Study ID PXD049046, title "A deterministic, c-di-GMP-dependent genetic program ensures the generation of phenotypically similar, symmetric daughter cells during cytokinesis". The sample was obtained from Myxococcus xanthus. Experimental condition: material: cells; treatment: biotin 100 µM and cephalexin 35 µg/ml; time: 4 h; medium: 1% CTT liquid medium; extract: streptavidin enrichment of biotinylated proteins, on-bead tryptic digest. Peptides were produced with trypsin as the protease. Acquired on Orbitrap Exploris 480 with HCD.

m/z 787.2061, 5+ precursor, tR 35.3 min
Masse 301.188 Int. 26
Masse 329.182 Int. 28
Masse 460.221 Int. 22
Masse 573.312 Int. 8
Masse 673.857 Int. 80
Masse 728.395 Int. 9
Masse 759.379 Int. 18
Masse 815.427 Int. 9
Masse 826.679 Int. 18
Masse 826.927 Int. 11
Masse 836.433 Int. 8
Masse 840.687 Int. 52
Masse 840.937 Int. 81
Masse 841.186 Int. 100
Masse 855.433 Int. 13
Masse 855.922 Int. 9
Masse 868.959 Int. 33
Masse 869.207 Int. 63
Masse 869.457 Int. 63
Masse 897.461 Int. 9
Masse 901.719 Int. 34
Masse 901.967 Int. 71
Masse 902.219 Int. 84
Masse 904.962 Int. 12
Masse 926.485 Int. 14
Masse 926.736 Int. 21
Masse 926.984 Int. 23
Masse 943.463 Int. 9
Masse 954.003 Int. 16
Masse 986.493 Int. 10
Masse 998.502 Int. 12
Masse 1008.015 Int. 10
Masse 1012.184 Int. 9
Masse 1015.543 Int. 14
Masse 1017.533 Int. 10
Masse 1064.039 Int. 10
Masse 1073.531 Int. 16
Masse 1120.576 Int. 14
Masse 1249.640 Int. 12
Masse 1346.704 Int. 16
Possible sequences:
* TGAVMIGGVLEHIQEAGVHSGDAAATLPPHSLSPDLVER, probability 0.60
* another sequence or form, probability 0.40
Ions assigned:
Masse 301.188 Int. 26 (a4)
Masse 329.182 Int. 28 (b4)
Masse 460.221 Int. 22 (b5)
Masse 573.312 Int. 8 (b6)
Masse 673.857 Int. 80 (y12^2)
Masse 728.395 Int. 9 (y6)
Masse 759.379 Int. 18 (unknown)
Masse 815.427 Int. 9 (y7)
Masse 826.679 Int. 18 (unknown)
Masse 826.927 Int. 11 (unknown)
Masse 836.433 Int. 8 (unknown)
Masse 840.687 Int. 52 (unknown)
Masse 840.937 Int. 81 (unknown)
Masse 841.186 Int. 100 (unknown)
Masse 855.433 Int. 13 (unknown)
Masse 855.922 Int. 9 (unknown)
Masse 868.959 Int. 33 (unknown)
Masse 869.207 Int. 63 (unknown)
Masse 869.457 Int. 63 (unknown)
Masse 897.461 Int. 9 (unknown)
Masse 901.719 Int. 34 (unknown)
Masse 901.967 Int. 71 (unknown)
Masse 902.219 Int. 84 (unknown)
Masse 904.962 Int. 12 (unknown)
Masse 926.485 Int. 14 (unknown)
Masse 926.736 Int. 21 (unknown)
Masse 926.984 Int. 23 (unknown)
Masse 943.463 Int. 9 (unknown)
Masse 954.003 Int. 16 (unknown)
Masse 986.493 Int. 10 (unknown)
Masse 998.502 Int. 12 (unknown)
Masse 1008.015 Int. 10 (y20-18^2)
Masse 1012.184 Int. 9 (unknown)
Masse 1015.543 Int. 14 (y9)
Masse 1017.533 Int. 10 (unknown)
Masse 1064.039 Int. 10 (unknown)
Masse 1073.531 Int. 16 (unknown)
Masse 1120.576 Int. 14 (y33^3)
Masse 1249.640 Int. 12 (y11)
Masse 1346.704 Int. 16 (y12)